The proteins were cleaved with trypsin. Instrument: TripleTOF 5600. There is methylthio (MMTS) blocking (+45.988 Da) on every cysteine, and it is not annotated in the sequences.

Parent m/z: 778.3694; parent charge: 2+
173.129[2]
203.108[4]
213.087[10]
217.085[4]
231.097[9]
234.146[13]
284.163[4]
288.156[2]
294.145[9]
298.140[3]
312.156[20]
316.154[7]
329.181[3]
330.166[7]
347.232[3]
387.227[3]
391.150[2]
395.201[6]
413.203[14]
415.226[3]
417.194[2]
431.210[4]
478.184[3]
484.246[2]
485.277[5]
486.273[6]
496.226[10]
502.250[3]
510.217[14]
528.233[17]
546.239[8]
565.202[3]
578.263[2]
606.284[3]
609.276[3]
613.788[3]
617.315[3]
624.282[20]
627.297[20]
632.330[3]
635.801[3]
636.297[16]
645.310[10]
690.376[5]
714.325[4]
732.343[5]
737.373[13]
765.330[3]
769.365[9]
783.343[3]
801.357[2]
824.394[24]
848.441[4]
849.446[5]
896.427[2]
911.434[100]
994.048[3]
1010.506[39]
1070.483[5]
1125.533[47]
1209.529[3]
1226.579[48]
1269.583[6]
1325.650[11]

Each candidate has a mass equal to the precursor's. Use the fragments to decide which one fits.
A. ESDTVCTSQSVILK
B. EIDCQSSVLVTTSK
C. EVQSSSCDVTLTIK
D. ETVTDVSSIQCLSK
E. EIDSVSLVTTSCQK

ETVTDVSSIQCLSK, listed as D. b and y ions with a match: 1 for A, 1 for B, 0 for C, 19 for D and 0 for E.

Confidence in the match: near certain, 99%
Peak identities: 234.146 = y2 | 347.232 = y3 | 496.226 = y4 | 624.282 = y5 | 737.373 = y6 | 824.394 = y7 | 911.434 = y8 | 1010.506 = y9 | 1125.533 = y10 | 1226.579 = y11 | 613.788 = y11 2+ | 1325.650 = y12 | 231.097 = b2 | 330.166 = b3 | 431.210 = b4 | 546.239 = b5 | 645.310 = b6 | 732.343 = b7 | 1209.529 = b11 | 606.284 = y5-H2O | 213.087 = b2-H2O | 312.156 = b3-H2O | 413.203 = b4-H2O | 528.233 = b5-H2O | 627.297 = b6-H2O | 714.325 = b7-H2O | 801.357 = b8-H2O | 203.108 = a2 | 617.315 = a6 | 769.365 = p-H2O 2+ | 217.085 = int TD | 288.156 = int SSI | 298.140 = int VTD-H2O | 316.154 = int VTD | 329.181 = int SIQ | 387.227 = int VSSI | 391.150 = int IQC | 417.194 = int TVTD | 478.184 = int SIQC